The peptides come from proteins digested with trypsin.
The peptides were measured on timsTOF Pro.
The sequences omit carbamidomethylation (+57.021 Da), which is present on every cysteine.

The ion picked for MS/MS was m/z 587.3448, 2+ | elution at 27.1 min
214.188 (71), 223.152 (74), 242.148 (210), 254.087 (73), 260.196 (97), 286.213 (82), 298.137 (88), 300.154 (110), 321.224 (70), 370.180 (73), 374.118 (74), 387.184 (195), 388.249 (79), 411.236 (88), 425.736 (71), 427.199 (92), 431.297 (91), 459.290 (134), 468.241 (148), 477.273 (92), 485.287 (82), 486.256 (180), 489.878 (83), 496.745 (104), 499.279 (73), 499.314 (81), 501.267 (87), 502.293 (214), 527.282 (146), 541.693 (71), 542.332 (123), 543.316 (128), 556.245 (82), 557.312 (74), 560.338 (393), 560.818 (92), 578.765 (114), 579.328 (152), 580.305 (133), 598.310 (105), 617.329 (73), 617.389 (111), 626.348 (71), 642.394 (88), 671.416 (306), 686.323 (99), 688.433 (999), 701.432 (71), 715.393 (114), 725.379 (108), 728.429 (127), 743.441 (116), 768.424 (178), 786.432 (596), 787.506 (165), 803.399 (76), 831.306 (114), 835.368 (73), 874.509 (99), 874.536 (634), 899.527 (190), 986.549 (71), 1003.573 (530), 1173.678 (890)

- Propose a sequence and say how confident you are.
  GLESVKTALQK
ID confidence: 99%

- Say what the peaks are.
  388.249,y3
459.290,y4
560.338,y5
688.433,y6
787.506,y7
874.536,y8
1003.573,y9
502.293,y9^2
300.154,b3
387.184,b4
486.256,b5
715.393,b7
786.432,b8
899.527,b9
542.332,y5-18
543.316,y5-17
671.416,y6-17
986.549,y9-17
468.241,b5-18
768.424,b8-18
1173.678,p
242.148,int. LQ

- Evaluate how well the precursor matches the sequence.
  Error -1.2 ppm vs. calculated m/z 587.3455.

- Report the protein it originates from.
  Antihemorrhagic factor cHLP-B (ahsg1, A0A6P6J1V4, Carassius auratus), residues 161 to 171; the same sequence is also encoded elsewhere (other genes: 8).